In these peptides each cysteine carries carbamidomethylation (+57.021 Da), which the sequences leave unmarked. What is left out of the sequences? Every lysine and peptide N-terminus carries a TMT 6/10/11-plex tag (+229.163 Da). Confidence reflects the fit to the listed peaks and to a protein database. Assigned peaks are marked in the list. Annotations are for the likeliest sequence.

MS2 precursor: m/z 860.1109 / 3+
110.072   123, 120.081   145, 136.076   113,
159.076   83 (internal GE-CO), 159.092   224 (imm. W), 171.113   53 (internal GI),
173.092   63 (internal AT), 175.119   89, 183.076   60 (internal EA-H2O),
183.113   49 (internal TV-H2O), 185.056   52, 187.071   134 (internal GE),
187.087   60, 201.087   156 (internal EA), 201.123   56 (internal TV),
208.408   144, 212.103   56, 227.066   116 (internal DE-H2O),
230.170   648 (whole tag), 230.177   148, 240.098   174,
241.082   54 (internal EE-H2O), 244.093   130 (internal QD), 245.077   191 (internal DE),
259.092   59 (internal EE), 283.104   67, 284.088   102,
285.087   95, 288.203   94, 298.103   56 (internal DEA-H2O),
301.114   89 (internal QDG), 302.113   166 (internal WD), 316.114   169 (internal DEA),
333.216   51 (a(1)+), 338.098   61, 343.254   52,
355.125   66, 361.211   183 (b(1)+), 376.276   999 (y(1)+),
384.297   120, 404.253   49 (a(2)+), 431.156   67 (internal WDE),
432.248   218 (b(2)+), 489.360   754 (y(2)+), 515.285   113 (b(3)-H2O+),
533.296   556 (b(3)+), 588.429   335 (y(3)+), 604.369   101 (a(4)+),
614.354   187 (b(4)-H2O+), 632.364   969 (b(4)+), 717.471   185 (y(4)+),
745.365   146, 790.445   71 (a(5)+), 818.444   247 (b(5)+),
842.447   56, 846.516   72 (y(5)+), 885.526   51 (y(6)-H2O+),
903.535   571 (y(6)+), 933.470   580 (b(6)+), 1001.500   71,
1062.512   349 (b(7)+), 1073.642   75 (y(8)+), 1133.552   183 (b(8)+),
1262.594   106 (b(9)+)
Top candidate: MATVWDEAEQDGIGEEVLK (0.99)
Mods: only the fixed ones
Formula: C107[13C]8H182N24[15N]2O38S
Error: +2.7 ppm
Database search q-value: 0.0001
From protein: 26S proteasome regulatory subunit 6A (PSMC3, P17980)
Location: 17-35

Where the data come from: In terms of species, the sample is from Homo sapiens. Experimental condition: run type: fraction series; material: cells; fraction: 3. The protein sample was treated with trypsin for digestion. Mass spectrometer Q Exactive HF, fragmentation HCD.